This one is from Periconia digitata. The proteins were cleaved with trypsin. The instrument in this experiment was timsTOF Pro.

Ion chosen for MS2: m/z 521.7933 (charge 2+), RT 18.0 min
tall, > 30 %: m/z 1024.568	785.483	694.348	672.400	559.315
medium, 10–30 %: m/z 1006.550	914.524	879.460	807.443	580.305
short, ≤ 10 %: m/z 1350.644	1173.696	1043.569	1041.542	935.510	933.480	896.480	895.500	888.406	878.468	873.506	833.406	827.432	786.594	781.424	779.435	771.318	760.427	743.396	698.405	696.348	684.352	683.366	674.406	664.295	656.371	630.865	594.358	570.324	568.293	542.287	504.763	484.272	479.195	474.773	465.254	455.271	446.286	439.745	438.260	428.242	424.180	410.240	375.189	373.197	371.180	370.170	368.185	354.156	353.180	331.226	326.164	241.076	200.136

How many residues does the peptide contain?
9 residues long.

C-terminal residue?
Lysine [K].

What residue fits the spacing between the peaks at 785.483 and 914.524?
That is a gap of 129.041, so it matches glutamate (E) (residue mass 129.043).

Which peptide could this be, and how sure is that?
1. QELINNIAK (99%)

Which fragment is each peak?
200.136 [y2-H2O], 353.180 [b3-H2O], 484.272 [b4], 542.287 [y5-NH3], 559.315 [y5], 580.305 [b5-H2O], 672.400 [y6], 694.348 [b6-H2O], 785.483 [y7], 878.468 [b8-H2O], 879.460 [b8-NH3], 896.480 [b8], 914.524 [y8]

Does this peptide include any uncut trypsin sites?
There are none.

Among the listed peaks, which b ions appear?
b4 and b8.

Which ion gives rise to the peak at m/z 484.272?
The annotation at m/z 484.272 is b4, which stands for the first 4 residues (QELI), charge 1+.

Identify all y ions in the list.
y5, y6, y7 and y8.